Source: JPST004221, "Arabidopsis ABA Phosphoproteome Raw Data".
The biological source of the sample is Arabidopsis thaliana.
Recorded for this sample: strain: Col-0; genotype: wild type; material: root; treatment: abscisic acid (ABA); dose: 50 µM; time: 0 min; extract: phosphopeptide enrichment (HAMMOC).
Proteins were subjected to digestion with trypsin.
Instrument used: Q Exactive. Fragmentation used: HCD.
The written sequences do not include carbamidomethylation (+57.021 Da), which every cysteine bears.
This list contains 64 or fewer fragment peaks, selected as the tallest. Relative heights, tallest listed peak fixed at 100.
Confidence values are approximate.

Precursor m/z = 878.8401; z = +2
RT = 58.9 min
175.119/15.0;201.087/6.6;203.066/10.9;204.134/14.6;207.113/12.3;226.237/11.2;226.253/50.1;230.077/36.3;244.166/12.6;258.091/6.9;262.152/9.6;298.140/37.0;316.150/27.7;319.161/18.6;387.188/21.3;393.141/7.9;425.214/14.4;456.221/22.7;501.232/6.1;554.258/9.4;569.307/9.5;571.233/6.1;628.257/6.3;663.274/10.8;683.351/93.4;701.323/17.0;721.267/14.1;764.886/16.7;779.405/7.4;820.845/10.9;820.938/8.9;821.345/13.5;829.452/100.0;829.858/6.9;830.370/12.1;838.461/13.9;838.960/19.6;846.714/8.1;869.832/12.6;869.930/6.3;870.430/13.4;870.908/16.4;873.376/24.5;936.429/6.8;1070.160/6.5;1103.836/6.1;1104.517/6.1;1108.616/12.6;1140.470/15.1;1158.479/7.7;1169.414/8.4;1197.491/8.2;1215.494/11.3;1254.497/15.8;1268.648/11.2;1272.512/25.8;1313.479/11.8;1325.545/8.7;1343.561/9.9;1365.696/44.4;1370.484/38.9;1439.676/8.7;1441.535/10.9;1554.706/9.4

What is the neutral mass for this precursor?
Mass (neutral) 1755.666 Da, computed as (m/z − 1.00728) × 2.

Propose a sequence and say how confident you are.
DSLAGGSS[+79.9663]EGDFEYSR (prob. 0.95)

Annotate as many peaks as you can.
y1 +R at 175.119 | y2 +S at 262.152 | y3 +Y at 425.214 | y4 +E at 554.258 | y5 +F at 701.323 | y7 +GD at 873.376 | y9 +S[+79.9663]E at 1169.414 | y11 +GS at 1313.479 | y12 +G at 1370.484 | y13 +A at 1441.535 | y13++ at 721.267 | b2 +DS at 203.066 | b3 +L at 316.150 | b4 +A at 387.188 | b6 +GG at 501.232 | y10-H3PO4 at 1158.479 | y11-H3PO4 at 1215.494 | y12-H3PO4 at 1272.512 | y13-H3PO4 at 1343.561 | b3-H2O at 298.140 | precursor-H3PO4++ at 829.858 | precursor-H2O++ at 869.832

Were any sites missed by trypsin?
Zero.

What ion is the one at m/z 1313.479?
m/z: 1313.479 | Ion: y11 | Description: the last 11 residues (GSSEGDFEYSR), charge 1+

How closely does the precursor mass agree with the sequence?
Referenced to the computed m/z of 878.8385, the error is +1.8 ppm.

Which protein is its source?
Protein kinase domain-containing protein (AN1_LOCUS6378, A0A654EQ67), residues 615 to 630 (shared; other genes: 10).